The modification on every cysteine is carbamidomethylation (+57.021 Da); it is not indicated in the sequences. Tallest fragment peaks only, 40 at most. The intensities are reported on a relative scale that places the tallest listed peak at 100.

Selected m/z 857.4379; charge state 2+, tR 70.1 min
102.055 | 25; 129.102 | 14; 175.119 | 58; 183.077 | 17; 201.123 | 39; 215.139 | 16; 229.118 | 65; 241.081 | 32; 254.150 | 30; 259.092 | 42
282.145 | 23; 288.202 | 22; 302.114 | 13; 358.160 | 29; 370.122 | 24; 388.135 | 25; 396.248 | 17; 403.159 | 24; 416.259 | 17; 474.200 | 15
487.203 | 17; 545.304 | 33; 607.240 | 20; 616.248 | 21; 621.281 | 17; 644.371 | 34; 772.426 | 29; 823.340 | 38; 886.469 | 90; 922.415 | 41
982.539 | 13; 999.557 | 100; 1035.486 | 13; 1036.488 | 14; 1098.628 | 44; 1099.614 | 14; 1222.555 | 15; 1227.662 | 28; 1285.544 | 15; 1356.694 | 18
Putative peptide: VEEEEVLNQVEQLR - 99%
Molecular formula: C72H120N20O28
Cleavages seen: 12 of 13
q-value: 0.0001
Protein: Telomerase-binding protein EST1A (SMG6, Q86US8)
Organism: Homo sapiens
Fragment ions: {"immonium E": 102.055, "y1+": 175.119, "a2+": 201.123, "b2+": 229.118, "internal EE-H2O": 241.081, "internal EE": 259.092, "y2+": 288.202, "b3+": 358.160, "internal EEE-H2O": 370.122, "internal EEE": 388.135, "y3+": 416.259, "b4+": 487.203, "y4+": 545.304, "b5+": 616.248, "y5+": 644.371, "y6+": 772.426, "y7+": 886.469, "y8-NH3+": 982.539, "y8+": 999.557, "y9+": 1098.628, "y10+": 1227.662, "y11+": 1356.694}

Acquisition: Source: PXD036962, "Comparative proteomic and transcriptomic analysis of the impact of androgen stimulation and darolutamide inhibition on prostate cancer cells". The sample originates from Homo sapiens. The sample: strain: VCaP; material: prostate cancer cell line. Proteolysis was carried out with trypsin. Mass spectrometer: Q Exactive Plus. Fragmentation method: HCD.